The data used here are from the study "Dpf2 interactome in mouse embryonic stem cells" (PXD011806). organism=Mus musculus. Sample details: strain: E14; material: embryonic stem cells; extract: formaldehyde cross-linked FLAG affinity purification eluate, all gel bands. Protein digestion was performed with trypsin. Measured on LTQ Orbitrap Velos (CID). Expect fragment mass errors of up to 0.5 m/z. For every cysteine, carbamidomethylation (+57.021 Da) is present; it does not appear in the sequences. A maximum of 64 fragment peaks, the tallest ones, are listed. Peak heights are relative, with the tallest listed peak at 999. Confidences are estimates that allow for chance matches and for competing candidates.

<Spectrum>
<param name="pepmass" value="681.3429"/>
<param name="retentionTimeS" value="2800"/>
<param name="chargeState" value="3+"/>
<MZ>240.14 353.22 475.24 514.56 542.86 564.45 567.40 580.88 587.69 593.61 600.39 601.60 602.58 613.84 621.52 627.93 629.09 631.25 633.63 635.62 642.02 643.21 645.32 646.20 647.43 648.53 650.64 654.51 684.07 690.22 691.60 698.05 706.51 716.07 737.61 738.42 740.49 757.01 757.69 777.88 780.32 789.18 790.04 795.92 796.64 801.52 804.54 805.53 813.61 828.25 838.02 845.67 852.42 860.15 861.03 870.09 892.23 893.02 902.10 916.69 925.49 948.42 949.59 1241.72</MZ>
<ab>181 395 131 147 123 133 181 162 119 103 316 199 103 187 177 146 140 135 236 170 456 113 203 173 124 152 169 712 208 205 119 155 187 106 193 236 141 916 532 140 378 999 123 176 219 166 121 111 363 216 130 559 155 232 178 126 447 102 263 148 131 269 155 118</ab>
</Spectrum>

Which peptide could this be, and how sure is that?
[Gln->pyro-Glu]-QQLLTERQNFHM[Oxidation]EQLK
Est. probability: 0.98

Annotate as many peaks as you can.
mz,ion
240.14,b2
353.22,b3
567.40,b5
621.52,b10 2+
690.22,b11 2+
738.42,y11 2+
789.18,y12 2+
801.52,y6
828.25,b13 2+
845.67,y13 2+
852.42,b7
892.23,b14 2+
902.10,y14 2+
948.42,y7
949.59,y7 M+1
1241.72,b10